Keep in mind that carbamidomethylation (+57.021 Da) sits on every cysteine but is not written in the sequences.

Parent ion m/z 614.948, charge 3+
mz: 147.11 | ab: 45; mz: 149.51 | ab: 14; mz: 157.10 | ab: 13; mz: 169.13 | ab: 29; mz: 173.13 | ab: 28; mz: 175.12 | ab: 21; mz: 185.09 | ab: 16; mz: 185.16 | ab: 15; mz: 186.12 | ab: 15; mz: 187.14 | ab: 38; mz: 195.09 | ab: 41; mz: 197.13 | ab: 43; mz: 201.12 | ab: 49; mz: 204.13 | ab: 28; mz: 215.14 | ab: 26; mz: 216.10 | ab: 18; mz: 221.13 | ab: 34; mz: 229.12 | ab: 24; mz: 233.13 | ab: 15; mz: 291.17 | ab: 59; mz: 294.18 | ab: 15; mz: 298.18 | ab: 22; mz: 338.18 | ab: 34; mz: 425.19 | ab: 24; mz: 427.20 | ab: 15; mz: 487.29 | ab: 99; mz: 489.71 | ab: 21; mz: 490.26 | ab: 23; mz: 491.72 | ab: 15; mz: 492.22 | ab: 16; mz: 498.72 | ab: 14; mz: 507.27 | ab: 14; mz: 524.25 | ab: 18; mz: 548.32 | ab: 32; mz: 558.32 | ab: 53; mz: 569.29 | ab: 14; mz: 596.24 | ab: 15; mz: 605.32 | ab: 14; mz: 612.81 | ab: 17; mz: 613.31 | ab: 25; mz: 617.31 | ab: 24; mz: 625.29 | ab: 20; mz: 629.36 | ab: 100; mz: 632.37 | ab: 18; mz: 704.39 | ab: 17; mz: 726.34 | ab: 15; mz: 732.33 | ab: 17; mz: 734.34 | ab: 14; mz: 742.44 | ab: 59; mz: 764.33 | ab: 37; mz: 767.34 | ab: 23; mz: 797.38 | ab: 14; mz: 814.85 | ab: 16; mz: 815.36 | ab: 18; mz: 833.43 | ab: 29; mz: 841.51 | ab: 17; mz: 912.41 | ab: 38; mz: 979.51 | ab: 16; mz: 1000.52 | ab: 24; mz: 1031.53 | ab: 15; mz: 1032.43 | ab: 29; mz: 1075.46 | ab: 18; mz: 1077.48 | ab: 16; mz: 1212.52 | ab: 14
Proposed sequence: LTTPAM[Oxidation]HYDATTGEYR
Estimated probability: 99%
Alternatives: none in contention
Modifications: oxidation on M6; Intensity explained: 24%; Backbone bonds with an ion: 11 of 15; Precursor neutral mass: 1841.822 Da
Ion assignments: 175.12 [y1], 187.14 [a2], 197.13 [b2-H2O], 215.14 [b2], 298.18 [b3-H2O], 338.18 [y2], 524.25 [y4], 625.29 [y5], 726.34 [y6], 732.33 [y13-CH4SO 2+], 764.33 [y13 2+], 797.38 [y7], 814.85 [y14 2+], 815.36 [y14 2+ iso1], 912.41 [y8], 1075.46 [y9], 1212.52 [y10]

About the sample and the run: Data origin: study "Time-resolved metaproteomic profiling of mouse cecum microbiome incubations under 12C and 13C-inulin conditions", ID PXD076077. Mouse cecal microbial communities were incubated anaerobically in diluted medium with inulin, either unlabeled or uniformly 13C-labeled, to trace substrate assimilation into proteins by proteomic stable isotope probing. Samples were taken over a 24-hour time course (0–24 h) with biological replicates and analysed by label-free metaproteomics. The digest was prepared with trypsin. MS2 spectra: HCD, acquired on Orbitrap Fusion.